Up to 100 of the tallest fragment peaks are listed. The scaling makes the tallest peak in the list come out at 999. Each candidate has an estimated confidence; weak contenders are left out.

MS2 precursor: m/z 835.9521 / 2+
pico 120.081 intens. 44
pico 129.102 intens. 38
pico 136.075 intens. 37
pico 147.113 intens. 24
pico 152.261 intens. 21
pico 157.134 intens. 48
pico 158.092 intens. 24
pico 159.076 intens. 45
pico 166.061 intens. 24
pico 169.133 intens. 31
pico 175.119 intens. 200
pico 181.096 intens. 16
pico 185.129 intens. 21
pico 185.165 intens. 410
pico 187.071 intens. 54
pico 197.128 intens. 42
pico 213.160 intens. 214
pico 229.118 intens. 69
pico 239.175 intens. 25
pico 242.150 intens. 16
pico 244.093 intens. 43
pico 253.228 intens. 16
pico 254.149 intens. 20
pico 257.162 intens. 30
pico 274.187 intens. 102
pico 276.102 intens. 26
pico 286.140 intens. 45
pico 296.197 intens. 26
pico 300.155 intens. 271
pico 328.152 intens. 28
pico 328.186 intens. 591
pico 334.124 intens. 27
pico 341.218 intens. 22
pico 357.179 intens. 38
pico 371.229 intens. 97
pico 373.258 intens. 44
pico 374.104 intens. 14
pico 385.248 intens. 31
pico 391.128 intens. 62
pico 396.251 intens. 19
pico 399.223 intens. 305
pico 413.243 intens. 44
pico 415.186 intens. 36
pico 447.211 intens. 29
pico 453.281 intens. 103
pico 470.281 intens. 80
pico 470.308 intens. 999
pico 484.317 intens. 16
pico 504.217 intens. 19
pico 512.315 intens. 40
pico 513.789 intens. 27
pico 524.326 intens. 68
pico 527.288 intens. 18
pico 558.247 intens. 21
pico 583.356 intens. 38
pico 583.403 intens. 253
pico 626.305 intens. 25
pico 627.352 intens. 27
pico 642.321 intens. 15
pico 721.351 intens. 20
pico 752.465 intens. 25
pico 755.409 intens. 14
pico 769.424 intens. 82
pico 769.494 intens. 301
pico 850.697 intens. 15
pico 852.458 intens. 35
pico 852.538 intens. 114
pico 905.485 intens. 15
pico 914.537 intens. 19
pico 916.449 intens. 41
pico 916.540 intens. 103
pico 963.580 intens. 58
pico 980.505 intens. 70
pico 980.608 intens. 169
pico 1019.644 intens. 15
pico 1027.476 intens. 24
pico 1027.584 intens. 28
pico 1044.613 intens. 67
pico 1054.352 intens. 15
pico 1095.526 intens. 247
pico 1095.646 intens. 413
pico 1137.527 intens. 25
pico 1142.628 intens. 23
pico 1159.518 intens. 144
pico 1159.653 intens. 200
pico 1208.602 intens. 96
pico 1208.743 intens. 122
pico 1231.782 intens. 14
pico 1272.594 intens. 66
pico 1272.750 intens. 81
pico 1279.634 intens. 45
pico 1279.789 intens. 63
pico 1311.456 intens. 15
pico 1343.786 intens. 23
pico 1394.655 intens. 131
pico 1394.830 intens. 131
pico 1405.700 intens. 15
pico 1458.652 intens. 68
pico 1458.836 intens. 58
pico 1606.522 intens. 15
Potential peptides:
1. VLDAIDQM(+15.99)WLPVVR (0.99)
Precursor error: +2.1 ppm; Explained intensity: 43%; Precursor neutral mass: 1669.890 Da; Order taken from the database: V1-L2, I5-L10
Ion assignments: y1-NH3 158.092; y1 175.119; a2 185.165; b2 213.160; y2-NH3 257.162; y2 274.187; internal PVV 296.197; internal LDA 300.155; b3 328.186; internal IDQ 357.179; a4 371.229; y3 373.258; internal DQM(+15.99) 391.128; b4 399.223; internal LDAI 413.243; y4-NH3 453.281; y4 470.308

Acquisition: The sample is from Homo sapiens. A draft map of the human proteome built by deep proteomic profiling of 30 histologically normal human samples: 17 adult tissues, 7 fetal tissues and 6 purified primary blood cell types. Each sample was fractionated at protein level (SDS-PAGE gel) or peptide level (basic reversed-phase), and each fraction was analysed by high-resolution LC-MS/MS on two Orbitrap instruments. The sample: clinical group: histologically normal; time: adult; material: frontal cortex; extract: basic reversed-phase peptide fractionation; method: basic reversed-phase fractionation, LTQ Orbitrap Elite; fraction: 24. Ion dissociation was performed by HCD.